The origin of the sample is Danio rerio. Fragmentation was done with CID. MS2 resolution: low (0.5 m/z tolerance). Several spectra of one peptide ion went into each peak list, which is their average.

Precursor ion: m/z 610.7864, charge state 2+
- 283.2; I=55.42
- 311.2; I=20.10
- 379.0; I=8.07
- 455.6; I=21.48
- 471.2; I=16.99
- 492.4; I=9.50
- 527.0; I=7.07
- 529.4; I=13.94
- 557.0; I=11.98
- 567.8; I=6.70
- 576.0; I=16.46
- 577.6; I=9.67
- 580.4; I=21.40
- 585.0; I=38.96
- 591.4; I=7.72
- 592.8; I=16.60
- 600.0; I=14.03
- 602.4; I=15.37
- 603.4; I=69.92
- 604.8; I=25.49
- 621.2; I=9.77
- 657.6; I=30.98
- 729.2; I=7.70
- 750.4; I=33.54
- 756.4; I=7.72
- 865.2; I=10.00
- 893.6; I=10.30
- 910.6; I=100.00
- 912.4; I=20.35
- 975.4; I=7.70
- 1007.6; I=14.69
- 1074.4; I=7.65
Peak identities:
492.4	y4
621.2	y5 +E
750.4	y6 +E
910.6	y7 +C(cam)
455.6	y7++
529.4	y8++ +F
311.2	b2 +YF
471.2	b3 +C(cam)
600.0	b4 +E
729.2	b5 +E
975.4	b7 +FV
1074.4	b8 +V
283.2	a2
Peptide: YFC(cam)EEFVVK
Chance of being right: 99%
Not ruled out: nothing close
Modified residues: carbamidomethylation on C3
Calculated mass: 1219.5583 Da
Share of listed intensity explained: 48%
Bonds covered: 7 of 8
Stretches of unproven order: F6-V7